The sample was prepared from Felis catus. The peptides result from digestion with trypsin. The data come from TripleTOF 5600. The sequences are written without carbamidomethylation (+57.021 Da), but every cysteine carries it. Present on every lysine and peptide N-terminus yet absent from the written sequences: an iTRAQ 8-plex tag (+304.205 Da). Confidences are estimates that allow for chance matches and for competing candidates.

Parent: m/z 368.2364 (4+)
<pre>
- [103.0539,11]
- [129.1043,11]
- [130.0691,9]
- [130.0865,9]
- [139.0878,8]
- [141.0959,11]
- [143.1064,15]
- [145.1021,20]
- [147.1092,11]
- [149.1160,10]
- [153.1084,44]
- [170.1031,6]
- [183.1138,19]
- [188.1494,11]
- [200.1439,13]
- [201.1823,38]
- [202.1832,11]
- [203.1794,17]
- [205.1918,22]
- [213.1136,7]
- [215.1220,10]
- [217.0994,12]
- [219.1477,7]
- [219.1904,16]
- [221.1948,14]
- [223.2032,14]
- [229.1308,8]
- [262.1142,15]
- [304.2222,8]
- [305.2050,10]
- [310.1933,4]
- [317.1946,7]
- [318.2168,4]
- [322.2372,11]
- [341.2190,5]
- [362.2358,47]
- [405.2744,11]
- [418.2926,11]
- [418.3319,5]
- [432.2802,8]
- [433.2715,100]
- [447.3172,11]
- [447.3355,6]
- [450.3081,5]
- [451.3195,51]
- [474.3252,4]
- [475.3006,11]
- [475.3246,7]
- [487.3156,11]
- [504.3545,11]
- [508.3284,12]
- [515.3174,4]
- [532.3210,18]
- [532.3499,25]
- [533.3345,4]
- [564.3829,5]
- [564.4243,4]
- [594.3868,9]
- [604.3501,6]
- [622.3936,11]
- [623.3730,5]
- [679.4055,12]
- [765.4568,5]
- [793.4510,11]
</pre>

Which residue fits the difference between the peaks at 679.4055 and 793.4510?
The difference is 114.0455, which corresponds to asparagine (N), residue mass 114.0429.

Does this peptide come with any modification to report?
No reportable modification.

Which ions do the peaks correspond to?
451.32 y1
433.27 b1
679.41 b3
793.45 b4
515.32 b2-NH3
405.27 a1
765.46 a4
341.22 internal-NLL

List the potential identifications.
QVFNLLK
Probability correct: 0.99

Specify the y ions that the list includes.
y1.

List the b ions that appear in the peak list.
b1, b3 and b4.